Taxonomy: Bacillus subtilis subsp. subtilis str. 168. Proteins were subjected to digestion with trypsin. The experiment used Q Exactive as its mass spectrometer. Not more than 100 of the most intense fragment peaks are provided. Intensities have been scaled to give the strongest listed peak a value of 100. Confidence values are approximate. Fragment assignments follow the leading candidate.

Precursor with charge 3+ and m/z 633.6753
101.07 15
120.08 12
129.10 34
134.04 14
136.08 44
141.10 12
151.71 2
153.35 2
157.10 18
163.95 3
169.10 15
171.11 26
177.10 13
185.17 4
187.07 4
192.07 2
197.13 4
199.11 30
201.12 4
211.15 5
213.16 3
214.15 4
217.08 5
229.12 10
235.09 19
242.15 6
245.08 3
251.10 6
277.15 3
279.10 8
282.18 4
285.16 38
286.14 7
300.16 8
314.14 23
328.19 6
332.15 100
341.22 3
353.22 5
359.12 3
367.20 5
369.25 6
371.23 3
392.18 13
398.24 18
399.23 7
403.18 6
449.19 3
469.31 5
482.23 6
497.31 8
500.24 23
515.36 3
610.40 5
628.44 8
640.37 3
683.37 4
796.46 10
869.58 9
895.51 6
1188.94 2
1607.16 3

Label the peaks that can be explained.
134.04 y(1) +D | 235.09 y(2) +T | 332.15 y(3) +P | 403.18 y(4) +A | 500.24 y(5) +P | 157.10 b(2) +GV | 285.16 b(3) +Q | 398.24 b(4) +L | 497.31 b(5) +V | 610.40 b(6) +L | 796.46 b(8) +DA | 217.08 y(2)-H2O | 314.14 y(3)-H2O | 482.23 y(5)-H2O | 129.10 a(2) | 469.31 a(5) | 141.10 internal PA-CO | 169.10 internal PA | 171.11 internal AV | 185.17 internal LV-CO | 187.07 internal DA | 199.11 internal PT | 201.12 internal LD-CO | 211.15 internal LP | 213.16 internal LV | 214.15 internal QL-CO | 229.12 internal LD | 242.15 internal QL | 251.10 internal DY-CO | 277.15 internal YL | 279.10 internal DY | 282.18 internal LPA | 286.14 internal DAV | 300.16 internal LDA | 328.19 internal VLD | 341.22 internal VQL | 367.20 internal PAPT | 392.18 internal LDY | 101.07 Imm-Q | 136.08 Imm-Y

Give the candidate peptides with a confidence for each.
1) GVQLVLDAVLDYLPAPTD (very high, 99%)

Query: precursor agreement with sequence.
That is an error of +0.2 ppm, since the calculated m/z is 633.6752.

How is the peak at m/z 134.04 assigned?
m/z 134.04 = y(1); the last residue (D), charge 1+.

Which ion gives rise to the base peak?
The peak at m/z 332.15 belongs to y(3), i.e. the last 3 residues (PTD), charge 1+.